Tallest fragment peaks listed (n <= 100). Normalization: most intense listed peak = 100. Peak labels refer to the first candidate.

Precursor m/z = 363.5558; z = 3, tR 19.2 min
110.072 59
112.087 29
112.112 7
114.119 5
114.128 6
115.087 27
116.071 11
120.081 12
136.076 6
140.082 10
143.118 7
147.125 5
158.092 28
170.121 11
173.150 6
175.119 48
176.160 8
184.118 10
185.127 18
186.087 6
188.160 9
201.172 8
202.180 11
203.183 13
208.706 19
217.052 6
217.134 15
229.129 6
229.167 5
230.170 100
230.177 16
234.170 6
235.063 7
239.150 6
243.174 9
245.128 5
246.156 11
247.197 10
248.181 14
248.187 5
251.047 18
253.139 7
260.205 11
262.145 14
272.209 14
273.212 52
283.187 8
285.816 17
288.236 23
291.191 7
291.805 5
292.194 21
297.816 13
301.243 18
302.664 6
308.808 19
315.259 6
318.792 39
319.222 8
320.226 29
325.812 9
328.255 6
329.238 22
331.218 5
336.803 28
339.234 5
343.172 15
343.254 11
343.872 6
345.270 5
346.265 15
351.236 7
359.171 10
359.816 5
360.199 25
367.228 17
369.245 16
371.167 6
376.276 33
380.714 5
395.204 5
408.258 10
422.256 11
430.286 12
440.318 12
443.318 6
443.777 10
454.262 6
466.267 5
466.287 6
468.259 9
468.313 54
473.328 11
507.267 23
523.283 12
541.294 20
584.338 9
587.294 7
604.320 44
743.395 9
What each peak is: 230.17 tag ion; 468.31 b2-NH3; 175.12 y1; 604.32 y5; 112.09 R-NH3 immonium; 158.09 y1-NH3; 360.20 y3; 507.27 y4; 329.24 b1; 301.24 a1; 343.17 y3-NH3; 120.08 F immonium; 422.26 b5++; 246.16 y2; 359.17 int. PFN; 743.40 y6-NH3; 243.17 b2++; 283.19 b3-NH3++; 587.29 y5-NH3; 229.13 y2-NH3; 302.66 y5++; 234.17 b2-H2O++; 380.71 y6++
Top candidate: [TMT6plex]-VRPFNAR
Reliability: secure, 99%
Modified residues: a TMT 6/10/11-plex tag on the N-terminus; Formula: C46[13C]4H82N15[15N]O11; Theoretical neutral mass: 1087.6454 Da; Matched intensity: 34%; Taxon: Homo sapiens

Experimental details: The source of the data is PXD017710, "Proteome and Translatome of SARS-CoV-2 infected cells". Organism(s): Homo sapiens. Enzyme: trypsin. Run on Q Exactive HF, fragmented with HCD.